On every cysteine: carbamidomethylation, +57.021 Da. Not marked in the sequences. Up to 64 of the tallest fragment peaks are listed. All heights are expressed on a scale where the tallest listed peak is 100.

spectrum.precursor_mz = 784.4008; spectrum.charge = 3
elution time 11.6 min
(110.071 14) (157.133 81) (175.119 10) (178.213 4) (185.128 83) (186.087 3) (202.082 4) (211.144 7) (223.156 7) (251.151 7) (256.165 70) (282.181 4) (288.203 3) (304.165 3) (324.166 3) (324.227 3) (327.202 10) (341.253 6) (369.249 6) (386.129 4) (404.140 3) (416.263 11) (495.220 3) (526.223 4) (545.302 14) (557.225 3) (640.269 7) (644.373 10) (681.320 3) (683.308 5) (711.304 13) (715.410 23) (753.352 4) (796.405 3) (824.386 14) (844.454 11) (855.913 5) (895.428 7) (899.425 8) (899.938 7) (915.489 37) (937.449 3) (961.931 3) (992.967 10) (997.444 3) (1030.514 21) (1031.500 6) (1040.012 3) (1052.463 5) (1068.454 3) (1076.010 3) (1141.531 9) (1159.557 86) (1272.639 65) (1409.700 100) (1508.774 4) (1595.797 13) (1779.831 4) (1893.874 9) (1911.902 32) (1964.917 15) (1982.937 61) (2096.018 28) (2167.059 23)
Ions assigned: 175.119 (y1+), 288.203 (y2+), 416.263 (y3+), 545.302 (y4+), 644.373 (y5+), 715.410 (y6+), 844.454 (y7+), 915.489 (y8+), 1030.514 (y9+), 1159.557 (y10+), 1272.639 (y11+), 1409.700 (y12+), 1508.774 (y13+), 1595.797 (y14+), 855.913 (y15++), 899.425 (y16++), 1911.902 (y17+), 1982.937 (y18+), 2096.018 (y19+), 2167.059 (y20+), 185.128 (b2+), 256.165 (b3+), 369.249 (b4+), 1893.874 (y17-H2O+), 1964.917 (y18-H2O+), 1040.012 (y19-NH3++), 895.428 (b18-NH3++), 157.133 (a2+), 341.253 (a4+), 186.087 (int AN), 202.082 (int NS), 223.156 (int HI-CO), 251.151 (int HI), 324.166 (int SVH), 404.140 (int NSDS), 495.220 (int HIED), 110.071 (immonium H)
Call: ALALANSDSVHIEDAEAVEQLR (confident)
Precursor error: +1.7 ppm; Matched intensity: 86%; Observed mass: 2350.181 Da; Residues the ladder does not order: A1-L2

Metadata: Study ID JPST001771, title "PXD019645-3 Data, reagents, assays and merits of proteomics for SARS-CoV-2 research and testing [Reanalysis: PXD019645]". The sample: material: cells. Peptides were generated by digestion with trypsin. Run on Orbitrap Fusion Lumos.